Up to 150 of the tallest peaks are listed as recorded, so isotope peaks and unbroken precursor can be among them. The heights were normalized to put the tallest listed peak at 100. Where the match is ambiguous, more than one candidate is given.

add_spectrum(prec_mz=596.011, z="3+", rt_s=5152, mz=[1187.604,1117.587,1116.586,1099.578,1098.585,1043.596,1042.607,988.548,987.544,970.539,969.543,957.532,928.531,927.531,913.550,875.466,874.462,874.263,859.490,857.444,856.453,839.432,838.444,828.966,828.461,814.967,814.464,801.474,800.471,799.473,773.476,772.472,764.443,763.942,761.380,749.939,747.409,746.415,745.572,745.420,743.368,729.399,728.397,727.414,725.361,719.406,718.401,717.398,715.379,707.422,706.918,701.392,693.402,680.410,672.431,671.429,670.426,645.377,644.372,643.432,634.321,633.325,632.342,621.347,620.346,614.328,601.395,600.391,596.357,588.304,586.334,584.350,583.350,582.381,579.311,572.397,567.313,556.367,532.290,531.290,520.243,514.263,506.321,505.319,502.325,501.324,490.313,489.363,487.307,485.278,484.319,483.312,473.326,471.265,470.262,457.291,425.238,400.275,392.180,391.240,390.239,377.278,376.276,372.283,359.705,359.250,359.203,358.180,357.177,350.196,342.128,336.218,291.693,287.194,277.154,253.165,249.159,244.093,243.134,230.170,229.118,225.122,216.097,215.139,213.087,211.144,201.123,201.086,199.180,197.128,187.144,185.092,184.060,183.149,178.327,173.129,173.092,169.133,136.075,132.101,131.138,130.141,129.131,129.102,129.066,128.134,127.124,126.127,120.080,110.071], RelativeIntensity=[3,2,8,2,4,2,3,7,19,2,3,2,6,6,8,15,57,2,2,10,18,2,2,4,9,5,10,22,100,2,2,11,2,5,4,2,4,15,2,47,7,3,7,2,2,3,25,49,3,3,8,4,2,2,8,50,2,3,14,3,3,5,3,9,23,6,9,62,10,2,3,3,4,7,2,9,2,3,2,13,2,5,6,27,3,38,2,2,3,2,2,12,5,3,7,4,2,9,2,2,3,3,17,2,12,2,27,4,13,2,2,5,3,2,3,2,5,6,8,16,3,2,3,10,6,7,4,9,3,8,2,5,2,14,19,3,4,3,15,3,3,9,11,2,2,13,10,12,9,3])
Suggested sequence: LDQLIYIPLPDEK[TMT6plex]
P(correct): 0.99
PTMs: a TMT 6/10/11-plex tag on K13
Formula: C81[13C]4H137N16[15N]O24
Monoisotopic mass: 1785.0127 Da
Protein match: Transitional endoplasmic reticulum ATPase (VCP, P55072)
Residues: 639-651
Precursor neutral mass: 1785.011 Da
Fragment annotation: 126.127 [reporter ion], 127.124 [reporter ion], 128.134 [reporter ion], 129.131 [reporter ion], 130.141 [reporter ion], 131.138 [reporter ion], 136.075 [immonium Y], 201.123 [a2], 229.118 [b2], 230.170 [whole tag], 253.165 [y2^2+], 342.128 [PDE internal], 350.196 [y4-18^2+], 357.177 [b3], 358.180 [b3 isotope], 359.203 [y4^2+], 359.250 [y1-17], 359.705 [y4^2+ isotope], 376.276 [y1], 377.278 [y1 isotope], 390.239 [LIY internal], 470.262 [b4], 471.265 [b4 isotope], 487.307 [y2-18], 505.319 [y2], 506.321 [y2 isotope], 583.350 [b5], 584.350 [b5 isotope], 620.346 [y3], 621.347 [y3 isotope], 706.918 [y10-17^2+], 707.422 [y10-17^2+ isotope], 717.398 [y4], 718.401 [y4 isotope], 719.406 [y4 2nd isotope], 728.397 [b6-18], 729.399 [b6-18 isotope], 828.461 [y12-17^2+], 828.966 [y12-17^2+ isotope], 859.490 [b7], 927.531 [y6], 928.531 [y6 isotope]

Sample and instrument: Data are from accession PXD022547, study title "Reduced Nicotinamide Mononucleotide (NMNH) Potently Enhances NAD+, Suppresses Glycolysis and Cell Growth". Taxon: Homo sapiens. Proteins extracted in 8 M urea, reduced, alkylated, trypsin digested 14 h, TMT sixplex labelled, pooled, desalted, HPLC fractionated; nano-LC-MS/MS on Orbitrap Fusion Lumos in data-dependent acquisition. Sample conditions: material: cultured cells. For digestion, trypsin was used. Setup: Orbitrap Fusion Lumos, HCD.